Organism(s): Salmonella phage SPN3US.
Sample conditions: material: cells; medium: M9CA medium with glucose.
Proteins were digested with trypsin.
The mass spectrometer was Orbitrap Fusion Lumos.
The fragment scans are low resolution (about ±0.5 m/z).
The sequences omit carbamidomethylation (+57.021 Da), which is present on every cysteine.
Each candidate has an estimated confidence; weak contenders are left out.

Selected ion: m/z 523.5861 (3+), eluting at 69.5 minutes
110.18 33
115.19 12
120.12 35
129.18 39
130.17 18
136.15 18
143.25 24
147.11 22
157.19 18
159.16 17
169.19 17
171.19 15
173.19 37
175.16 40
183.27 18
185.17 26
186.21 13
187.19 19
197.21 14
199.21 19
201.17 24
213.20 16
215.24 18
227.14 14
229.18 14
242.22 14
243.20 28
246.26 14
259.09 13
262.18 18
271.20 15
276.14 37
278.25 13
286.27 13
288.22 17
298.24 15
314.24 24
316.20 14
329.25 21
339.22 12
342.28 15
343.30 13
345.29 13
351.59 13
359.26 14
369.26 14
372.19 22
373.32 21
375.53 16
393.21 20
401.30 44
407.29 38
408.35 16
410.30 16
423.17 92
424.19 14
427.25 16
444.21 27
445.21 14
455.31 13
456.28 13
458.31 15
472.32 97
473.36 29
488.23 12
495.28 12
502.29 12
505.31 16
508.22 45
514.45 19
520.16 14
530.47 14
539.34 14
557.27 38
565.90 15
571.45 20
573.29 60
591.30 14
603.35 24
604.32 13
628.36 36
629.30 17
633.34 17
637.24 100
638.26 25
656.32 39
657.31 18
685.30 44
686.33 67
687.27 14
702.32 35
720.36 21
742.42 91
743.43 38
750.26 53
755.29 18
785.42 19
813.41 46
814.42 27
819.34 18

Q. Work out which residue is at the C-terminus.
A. Arginine, i.e. R.

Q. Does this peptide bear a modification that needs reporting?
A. Yes, this peptide carries oxidation on M1 and oxidation on M11.

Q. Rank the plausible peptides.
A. M[Oxidation]QFPISVIEDM[Oxidation]AR
Estimated confidence: 99%

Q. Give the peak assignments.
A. 120.12 is imm F, 175.16 is y1, 259.09 is b2-NH3, 276.14 is b2, 393.21 is y3, 401.30 is b7-H2O++, 410.30 is b7++, 423.17 is b3, 424.19 is b3 isotope, 508.22 is y4, 520.16 is b4, 633.34 is b5, 637.24 is y5, 638.26 is y5 isotope, 720.36 is b6, 750.26 is y6, 819.34 is b7

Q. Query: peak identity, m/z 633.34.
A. You are looking at b5 at m/z 633.34, which corresponds to the first 5 residues (MQFPI), charge 1+.